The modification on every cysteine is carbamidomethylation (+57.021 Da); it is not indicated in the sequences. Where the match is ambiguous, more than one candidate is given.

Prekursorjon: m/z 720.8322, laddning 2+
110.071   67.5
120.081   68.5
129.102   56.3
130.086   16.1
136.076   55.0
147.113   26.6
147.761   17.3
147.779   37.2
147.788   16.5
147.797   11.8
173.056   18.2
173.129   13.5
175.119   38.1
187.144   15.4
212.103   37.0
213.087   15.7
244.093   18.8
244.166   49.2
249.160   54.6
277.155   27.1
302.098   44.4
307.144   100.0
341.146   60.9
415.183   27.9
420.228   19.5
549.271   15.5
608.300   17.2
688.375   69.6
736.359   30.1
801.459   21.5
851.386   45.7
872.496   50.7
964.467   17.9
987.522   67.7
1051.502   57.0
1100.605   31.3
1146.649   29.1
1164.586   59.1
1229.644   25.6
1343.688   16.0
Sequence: unidentified

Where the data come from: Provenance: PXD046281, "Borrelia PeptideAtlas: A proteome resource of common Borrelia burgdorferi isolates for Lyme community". The material is from Borreliella burgdorferi. Sample details: run type: fraction series; strain: B31-5A4; extract: total proteome, high pH reversed-phase fractionation; fraction: fraction 3.